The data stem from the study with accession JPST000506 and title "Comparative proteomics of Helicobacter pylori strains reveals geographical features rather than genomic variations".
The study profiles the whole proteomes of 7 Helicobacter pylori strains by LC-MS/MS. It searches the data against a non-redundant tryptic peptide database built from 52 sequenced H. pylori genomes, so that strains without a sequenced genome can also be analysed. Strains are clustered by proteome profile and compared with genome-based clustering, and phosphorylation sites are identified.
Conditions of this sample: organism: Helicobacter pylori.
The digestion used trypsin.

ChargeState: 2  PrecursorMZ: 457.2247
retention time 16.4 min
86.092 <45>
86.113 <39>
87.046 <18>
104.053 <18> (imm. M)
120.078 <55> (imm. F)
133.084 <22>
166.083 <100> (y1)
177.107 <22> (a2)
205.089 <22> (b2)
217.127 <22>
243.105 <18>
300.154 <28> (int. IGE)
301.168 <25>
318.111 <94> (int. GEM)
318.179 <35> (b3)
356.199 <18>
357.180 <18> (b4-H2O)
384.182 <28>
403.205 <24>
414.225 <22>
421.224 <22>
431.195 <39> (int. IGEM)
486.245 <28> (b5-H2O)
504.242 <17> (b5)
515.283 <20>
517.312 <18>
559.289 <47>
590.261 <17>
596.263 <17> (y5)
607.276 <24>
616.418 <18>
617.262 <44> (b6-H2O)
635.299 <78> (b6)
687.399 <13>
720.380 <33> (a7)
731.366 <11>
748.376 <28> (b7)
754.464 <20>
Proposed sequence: GFIGEMIF (prob. 0.99)
Modifications: none; Elemental formula: C44H64N8O11S; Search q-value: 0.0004; Source protein: Tryptophan synthase alpha chain (trpA, A0AAX0RKF4); Residues: 255-262; Measured neutral mass: 912.435 Da